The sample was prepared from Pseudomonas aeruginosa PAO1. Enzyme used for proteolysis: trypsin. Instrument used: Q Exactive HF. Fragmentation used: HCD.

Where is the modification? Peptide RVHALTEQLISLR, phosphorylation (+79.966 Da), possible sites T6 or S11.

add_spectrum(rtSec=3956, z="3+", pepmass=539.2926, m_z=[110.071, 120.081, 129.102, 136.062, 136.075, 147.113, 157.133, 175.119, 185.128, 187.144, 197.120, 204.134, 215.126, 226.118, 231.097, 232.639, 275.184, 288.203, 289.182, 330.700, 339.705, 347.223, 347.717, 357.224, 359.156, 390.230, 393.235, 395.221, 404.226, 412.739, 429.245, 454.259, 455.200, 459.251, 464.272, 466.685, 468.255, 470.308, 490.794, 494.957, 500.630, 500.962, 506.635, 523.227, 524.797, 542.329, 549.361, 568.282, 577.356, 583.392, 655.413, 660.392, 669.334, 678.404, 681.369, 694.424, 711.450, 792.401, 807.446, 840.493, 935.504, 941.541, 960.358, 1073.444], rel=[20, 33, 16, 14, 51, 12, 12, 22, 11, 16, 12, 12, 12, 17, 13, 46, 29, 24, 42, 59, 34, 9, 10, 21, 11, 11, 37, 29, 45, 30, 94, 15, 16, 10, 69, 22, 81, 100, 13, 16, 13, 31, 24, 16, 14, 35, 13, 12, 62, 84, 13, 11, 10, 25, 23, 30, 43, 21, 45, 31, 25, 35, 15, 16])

Modification site S11, peptide RVHALTEQLIS(+79.97)LR. The modification must be on S11, not on T6, to fit b7++ at 404.226, b8++ at 468.255 and b7 at 807.446.

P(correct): 0.99
Identified fragments:
- y4-H3PO4, 470.308
- y5-H3PO4, 583.392
- b8++, 468.255
- b4, 464.272
- b5, 577.356
- b6-H2O++, 330.700
- b4++, 232.639
- b7++, 404.226
- b7, 807.446
- y6-H3PO4, 711.450
- b5++, 289.182
- b3, 393.235
- y8-H3PO4, 941.541
- b6++, 339.705
- b2-NH3++, 120.081
- y7-H3PO4, 840.493
- b7-H2O++, 395.221
- b6, 678.404
- b8, 935.504
- parent-H3PO4+++, 506.635
- y2, 288.203
- y5, 681.369
- y1, 175.119
- y3-H3PO4, 357.224
- y6-NH3, 792.401
- immonium H, 110.071
- y3, 455.200
- b9++, 524.797
- internal TE, 231.097
- a5, 549.361
- y4, 568.282
- internal AL-CO, 157.133
- b3++, 197.120
- b6-H2O, 660.392
- internal AL, 185.128
- internal TEQ, 359.156
- b8-H2O++, 459.251